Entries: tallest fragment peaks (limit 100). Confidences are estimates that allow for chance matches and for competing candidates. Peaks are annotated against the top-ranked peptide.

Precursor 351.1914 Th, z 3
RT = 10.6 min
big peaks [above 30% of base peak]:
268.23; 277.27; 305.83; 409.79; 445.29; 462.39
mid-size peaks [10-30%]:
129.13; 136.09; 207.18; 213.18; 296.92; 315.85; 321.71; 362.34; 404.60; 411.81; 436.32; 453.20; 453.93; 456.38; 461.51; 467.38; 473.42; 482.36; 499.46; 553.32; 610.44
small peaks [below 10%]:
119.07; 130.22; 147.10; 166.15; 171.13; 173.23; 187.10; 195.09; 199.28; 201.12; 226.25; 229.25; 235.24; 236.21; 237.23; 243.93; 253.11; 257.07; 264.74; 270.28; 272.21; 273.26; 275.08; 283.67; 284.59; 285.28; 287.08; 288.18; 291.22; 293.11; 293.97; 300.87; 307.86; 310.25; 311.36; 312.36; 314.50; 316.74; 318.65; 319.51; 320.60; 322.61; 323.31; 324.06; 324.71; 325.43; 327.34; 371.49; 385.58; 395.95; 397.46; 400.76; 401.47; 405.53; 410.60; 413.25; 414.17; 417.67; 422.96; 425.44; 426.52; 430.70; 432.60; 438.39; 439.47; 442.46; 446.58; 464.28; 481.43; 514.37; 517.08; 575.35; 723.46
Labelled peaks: 147.10 -> y1, 456.38 -> y4, 553.32 -> y5, 277.27 -> y5^2, 610.44 -> y6, 305.83 -> y6^2, 723.46 -> y7, 362.34 -> y7^2, 411.81 -> y8^2, 462.39 -> y9^2, 442.46 -> b4, 499.46 -> b5, 129.13 -> y1-H2O, 438.39 -> y4-H2O, 439.47 -> y4-H2O isotope
Peptide candidates:
  KTVIGPDGHK - high
Mods: none
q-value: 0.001
Protein: Fibrinogen alpha chain (FGA, P02671)
Peptide ends: one end was not made by the enzyme
Order not fixed by the main ion series: D7-H9

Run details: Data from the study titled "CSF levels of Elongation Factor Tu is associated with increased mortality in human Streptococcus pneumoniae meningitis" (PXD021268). The sample was taken from Homo sapiens. Conditions of this sample: material: cerebrospinal fluid; clinical group: pneumococcal meningitis; time: hospital admission, before antibiotics. The digesting enzyme was trypsin. The instrument in this experiment was LTQ Orbitrap; ions were fragmented by CID. Low-resolution MS/MS; allow 0.5 m/z on fragment masses.